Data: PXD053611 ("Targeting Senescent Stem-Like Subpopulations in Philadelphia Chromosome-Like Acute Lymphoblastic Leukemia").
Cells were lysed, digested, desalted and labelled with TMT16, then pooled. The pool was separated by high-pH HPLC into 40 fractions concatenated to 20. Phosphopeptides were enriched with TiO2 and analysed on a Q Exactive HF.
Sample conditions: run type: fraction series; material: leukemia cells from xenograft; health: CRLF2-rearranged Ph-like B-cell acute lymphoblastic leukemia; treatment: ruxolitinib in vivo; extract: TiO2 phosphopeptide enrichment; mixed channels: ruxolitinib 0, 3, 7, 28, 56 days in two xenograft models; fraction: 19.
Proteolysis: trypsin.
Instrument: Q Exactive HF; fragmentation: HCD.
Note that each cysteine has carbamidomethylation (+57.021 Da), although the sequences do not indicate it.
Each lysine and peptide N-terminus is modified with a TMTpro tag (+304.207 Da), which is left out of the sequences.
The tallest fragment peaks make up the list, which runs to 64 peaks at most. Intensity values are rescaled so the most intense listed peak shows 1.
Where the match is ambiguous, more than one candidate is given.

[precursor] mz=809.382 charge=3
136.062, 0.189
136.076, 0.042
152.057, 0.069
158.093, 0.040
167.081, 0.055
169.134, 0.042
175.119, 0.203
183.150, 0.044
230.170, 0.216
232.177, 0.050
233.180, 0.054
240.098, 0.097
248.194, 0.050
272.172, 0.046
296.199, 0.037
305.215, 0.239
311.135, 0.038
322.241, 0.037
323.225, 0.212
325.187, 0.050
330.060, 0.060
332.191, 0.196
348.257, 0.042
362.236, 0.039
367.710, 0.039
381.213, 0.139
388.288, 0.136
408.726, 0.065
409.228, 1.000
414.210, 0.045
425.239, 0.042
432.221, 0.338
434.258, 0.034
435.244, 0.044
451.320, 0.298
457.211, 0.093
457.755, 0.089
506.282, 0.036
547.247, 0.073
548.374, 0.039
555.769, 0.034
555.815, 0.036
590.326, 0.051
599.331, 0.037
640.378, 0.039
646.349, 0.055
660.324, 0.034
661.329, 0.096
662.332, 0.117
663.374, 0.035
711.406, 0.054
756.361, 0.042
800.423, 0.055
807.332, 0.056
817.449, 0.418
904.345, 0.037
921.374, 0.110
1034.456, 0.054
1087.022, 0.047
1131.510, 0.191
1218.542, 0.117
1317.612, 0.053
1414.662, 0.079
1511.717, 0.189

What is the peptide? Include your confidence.
SRDAT(ph)PPVSPINMEDQER (prob. 0.99)

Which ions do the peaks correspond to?
409.228 = b5-H3PO4++, 817.449 = b5-H3PO4, 432.221 = y3, 305.215 = tag ion, 175.119 = y1, 332.191 = b3++, 1131.510 = y9, 1511.717 = y13, 381.213 = PPVS internal, 1218.542 = y10, 921.374 = y7, 457.755 = b6-H3PO4++, 1414.662 = y12, 547.247 = y4, 807.332 = y6, 646.349 = b3-NH3, 1034.456 = y8, 1317.612 = y11, 325.187 = PIN internal, 414.210 = y3-H2O, 756.361 = y13++, 158.093 = y1-NH3, 367.710 = b4++, 599.331 = b9-H3PO4++, 904.345 = y7-NH3, 555.815 = b8-H3PO4++, 506.282 = b7-H3PO4++, 663.374 = b3

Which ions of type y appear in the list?
y1, y3, y4, y6, y7, y8, y9, y10, y11, y12 and y13.

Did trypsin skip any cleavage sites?
Missed sites: 1, after R2.